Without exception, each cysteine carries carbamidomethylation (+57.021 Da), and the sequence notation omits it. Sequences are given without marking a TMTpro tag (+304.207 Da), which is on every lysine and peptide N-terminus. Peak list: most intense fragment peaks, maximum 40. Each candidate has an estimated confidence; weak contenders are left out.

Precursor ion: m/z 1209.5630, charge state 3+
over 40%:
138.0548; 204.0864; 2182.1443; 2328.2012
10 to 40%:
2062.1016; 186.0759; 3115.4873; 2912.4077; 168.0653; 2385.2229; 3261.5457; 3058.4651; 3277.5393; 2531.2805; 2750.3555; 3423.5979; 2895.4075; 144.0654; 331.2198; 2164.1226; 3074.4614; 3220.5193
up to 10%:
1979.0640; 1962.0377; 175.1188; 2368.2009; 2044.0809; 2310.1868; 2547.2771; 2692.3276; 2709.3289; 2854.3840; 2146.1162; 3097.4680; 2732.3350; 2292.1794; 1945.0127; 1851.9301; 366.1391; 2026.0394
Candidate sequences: no reliable match

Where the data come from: Sample species: Rattus norvegicus. Experimental condition: material: hippocampus; time: aged (70 weeks old at start); tmt mix: ethanol gavage and water gavage rats; fraction: 21. Cleavage enzyme: trypsin. Instrument used: Q Exactive HF.